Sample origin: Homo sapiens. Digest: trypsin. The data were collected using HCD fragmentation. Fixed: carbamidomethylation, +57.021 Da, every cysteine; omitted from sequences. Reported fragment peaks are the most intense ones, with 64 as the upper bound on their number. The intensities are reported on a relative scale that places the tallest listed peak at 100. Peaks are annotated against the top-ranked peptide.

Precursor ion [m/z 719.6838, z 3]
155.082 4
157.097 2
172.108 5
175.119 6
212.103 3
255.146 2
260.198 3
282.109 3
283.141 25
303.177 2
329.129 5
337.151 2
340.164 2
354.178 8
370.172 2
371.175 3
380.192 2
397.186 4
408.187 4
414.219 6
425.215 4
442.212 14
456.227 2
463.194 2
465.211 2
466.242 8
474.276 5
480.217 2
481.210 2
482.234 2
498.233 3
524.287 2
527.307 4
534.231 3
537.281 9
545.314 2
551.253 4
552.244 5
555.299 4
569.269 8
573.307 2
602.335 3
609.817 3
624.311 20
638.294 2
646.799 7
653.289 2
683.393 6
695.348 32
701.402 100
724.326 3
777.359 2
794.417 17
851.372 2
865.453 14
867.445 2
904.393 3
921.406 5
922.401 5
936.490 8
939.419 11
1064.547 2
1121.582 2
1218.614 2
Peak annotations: y1 175.119, y2 303.177, y3 466.242, y4 537.281, y5 624.311, y6 695.348, y7 794.417, y8 865.453, y9 936.490, y10 1064.547, y12 1218.614, y12^2 609.817, b4 370.172, b6 498.233, b7 569.269, b11 939.419, b3-NH3 282.109, b6-H2O 480.217, b6-NH3 481.210, b7-H2O 551.253, b7-NH3 552.244, b11-H2O 921.406, a2 157.097, PG internal 155.082, PN internal 212.103, PNA internal 283.141, PNAG internal 340.164, APGQ internal 354.178, PGQAA internal 425.215, PNAGAA internal 482.234, PGQAAV internal 524.287
Suggested sequence: SPNAGAAPDSAPGQAAVASAYQR [0.99]
Modifications: none
Calculated monoisotopic mass: 2156.0247 Da
Precursor mass error: +2.3 ppm
Cleavages seen: 14 of 22
Measured neutral mass: 2156.030 Da
Residues whose order the peaks leave open: S1-A4, G5-A6, P8-A11, P12-G13